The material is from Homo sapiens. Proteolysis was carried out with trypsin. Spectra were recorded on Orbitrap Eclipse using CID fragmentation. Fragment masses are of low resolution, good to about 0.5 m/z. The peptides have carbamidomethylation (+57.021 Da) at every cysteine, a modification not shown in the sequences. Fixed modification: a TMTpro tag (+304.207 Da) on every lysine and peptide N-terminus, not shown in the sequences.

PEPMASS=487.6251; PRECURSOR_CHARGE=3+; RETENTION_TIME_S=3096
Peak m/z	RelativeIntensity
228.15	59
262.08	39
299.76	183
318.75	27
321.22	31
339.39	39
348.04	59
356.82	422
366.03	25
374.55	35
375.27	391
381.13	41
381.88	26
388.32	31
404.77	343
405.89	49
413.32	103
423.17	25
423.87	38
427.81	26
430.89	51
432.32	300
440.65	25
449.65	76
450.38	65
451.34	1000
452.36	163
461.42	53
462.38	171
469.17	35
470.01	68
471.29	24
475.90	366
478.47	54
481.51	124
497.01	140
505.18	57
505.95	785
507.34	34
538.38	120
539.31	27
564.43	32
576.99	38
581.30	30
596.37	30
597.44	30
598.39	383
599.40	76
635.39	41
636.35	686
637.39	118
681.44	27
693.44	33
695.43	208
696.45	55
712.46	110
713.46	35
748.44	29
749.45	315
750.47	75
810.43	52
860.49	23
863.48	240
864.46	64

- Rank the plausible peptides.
  TTEINFK
ID confidence: secure, 99%
Other possibilities: none close

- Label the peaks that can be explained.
  451.34 y1; 505.95 b6^2+; 636.35 b3; 356.82 y3^2+; 375.27 b4^2+; 598.39 y2; 749.45 b4; 432.32 b5^2+; 863.48 b5; 695.43 y3-NH3; 299.76 y2^2+; 452.36 y1 iso1; 497.01 b6-H2O^2+; 637.39 b3 iso1; 712.46 y3; 413.32 y4^2+; 599.40 y2 iso1; 750.47 b4 iso1; 864.46 b5 iso1; 696.45 y3-NH3 iso1; 713.46 y3 iso1; 507.34 b2

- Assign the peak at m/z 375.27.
  That's b4^2+ at m/z 375.27, in other words the first 4 residues (TTEI), charge 2+.

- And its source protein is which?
  Cellular retinoic acid-binding protein 2 (CRABP2, P29373), residues 61 to 67 (shared; other genes: 1).

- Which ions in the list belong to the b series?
  b2, b3, b4, b5 and b6.